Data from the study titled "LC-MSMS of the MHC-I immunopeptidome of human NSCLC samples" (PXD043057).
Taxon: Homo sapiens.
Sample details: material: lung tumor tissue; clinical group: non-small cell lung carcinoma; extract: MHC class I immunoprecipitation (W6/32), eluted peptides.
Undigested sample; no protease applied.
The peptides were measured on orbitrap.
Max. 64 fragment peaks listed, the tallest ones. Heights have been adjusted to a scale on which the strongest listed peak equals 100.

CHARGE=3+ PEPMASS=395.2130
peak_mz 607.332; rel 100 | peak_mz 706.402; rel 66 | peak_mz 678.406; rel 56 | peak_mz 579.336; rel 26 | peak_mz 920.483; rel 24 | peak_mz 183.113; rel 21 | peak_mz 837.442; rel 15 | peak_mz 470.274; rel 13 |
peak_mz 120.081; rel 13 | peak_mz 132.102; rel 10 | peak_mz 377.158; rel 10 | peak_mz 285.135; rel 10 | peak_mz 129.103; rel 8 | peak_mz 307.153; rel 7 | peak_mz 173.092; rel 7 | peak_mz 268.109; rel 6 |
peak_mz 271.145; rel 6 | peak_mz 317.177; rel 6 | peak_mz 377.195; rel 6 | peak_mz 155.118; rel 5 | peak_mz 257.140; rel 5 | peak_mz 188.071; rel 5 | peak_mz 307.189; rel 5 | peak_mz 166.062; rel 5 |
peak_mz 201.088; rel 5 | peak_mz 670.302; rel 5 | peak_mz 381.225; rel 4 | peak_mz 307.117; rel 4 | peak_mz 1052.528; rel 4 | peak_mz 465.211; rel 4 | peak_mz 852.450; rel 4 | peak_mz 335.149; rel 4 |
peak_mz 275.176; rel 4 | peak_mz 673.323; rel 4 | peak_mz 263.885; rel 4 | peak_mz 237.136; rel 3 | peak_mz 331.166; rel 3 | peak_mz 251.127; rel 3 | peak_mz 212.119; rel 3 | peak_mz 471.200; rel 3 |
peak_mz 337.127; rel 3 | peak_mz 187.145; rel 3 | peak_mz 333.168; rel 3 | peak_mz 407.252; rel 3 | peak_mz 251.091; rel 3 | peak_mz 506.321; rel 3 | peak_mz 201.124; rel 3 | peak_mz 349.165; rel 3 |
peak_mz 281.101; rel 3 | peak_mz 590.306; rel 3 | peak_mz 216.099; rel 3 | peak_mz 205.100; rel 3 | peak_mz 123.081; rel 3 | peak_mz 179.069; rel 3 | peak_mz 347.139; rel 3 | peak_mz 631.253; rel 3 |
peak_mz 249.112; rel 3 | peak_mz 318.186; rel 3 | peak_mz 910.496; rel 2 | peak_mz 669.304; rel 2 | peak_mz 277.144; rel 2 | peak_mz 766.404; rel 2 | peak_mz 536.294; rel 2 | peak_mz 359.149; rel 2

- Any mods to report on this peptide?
  No reportable modification.

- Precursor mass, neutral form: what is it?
  The calculation (m/z − 1.00728) × 3 returns 1182.617 Da.

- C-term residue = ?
  Leucine or isoleucine, symbol L/I.

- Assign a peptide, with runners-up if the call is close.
  #1 AELRHVMTNL | 99%

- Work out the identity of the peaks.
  {"y1+": 132.102, "a2+": 173.092, "b2+": 201.088, "int TN": 216.099, "int HV": 237.136, "int MTN": 347.139, "int LRH": 407.252, "b4+": 470.274, "int LRHV": 506.321, "int ELRH": 536.294, "a5+": 579.336, "b5-NH3+": 590.306, "b5+": 607.332, "a6+": 678.406, "b6+": 706.402, "b7+": 837.442, "y7-H2O+": 852.450, "b8-H2O+": 920.483, "b9+": 1052.528}